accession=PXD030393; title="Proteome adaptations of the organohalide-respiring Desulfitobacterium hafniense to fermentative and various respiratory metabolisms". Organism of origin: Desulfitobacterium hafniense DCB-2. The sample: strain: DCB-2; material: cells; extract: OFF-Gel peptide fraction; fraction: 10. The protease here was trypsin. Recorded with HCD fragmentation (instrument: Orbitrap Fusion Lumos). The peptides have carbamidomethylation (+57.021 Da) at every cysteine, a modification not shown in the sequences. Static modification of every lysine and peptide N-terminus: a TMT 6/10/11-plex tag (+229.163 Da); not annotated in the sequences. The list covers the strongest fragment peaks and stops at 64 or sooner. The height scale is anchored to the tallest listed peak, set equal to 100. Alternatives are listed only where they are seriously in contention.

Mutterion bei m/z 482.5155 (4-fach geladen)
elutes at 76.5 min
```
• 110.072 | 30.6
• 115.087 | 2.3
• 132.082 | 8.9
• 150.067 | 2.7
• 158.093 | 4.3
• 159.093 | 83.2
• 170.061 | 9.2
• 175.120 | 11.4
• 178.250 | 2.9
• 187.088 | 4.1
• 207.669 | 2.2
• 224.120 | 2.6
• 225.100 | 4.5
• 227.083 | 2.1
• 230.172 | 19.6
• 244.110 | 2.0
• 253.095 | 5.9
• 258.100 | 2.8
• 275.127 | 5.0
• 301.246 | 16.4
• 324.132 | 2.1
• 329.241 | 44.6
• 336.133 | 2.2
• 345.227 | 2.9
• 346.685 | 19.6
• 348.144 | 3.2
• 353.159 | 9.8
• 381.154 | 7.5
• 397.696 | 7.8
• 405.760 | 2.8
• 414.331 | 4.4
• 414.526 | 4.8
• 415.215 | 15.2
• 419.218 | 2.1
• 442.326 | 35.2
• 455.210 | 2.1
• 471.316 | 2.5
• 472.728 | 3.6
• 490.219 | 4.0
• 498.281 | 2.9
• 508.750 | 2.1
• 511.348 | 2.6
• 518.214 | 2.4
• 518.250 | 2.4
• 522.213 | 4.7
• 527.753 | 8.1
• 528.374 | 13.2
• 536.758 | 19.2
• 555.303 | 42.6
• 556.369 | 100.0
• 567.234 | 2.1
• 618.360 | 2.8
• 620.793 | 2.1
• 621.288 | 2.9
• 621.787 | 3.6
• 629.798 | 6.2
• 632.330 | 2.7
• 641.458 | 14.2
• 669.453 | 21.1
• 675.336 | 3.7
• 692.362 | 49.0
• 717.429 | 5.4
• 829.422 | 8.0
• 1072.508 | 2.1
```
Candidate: VINIWGADHHGH(ox)VAR (prob. 90%)
Theoretical neutral mass: 1926.0176 Da
Precursor mass error: +7.9 ppm
Intensity explained: 86%
Bond coverage: 12 of 14
Source protein: Arginine--tRNA ligase (argS, B8FZ89)
Taxon: Desulfitobacterium hafniense
Residues the ladder does not order: G6-A7, V13-A14
Peak assignments: {"175.12": "y1+", "345.23": "y3+", "498.28": "y4+", "555.30": "y5+", "692.36": "y6+", "346.69": "y6++", "829.42": "y7+", "415.22": "y7++", "472.73": "y8++", "1072.51": "y10+", "536.76": "y10++", "629.80": "y11++", "329.24": "b1+", "442.33": "b2+", "556.37": "b3+", "669.45": "b4+", "158.09": "y1-NH3+", "675.34": "y6-NH3+", "527.75": "y10-H2O++", "620.79": "y11-H2O++", "621.29": "y11-NH3++", "301.25": "a1+", "414.33": "a2+", "528.37": "a3+", "641.46": "a4+", "225.10": "int DH-CO", "244.11": "int WG", "253.10": "int DH", "275.13": "int HH", "324.13": "int ADH", "348.14": "int HGH(ox)", "381.15": "int GADH", "110.07": "H immonium", "159.09": "W immonium", "230.17": "intact tag", "621.79": "y11-NH3++ iso1"}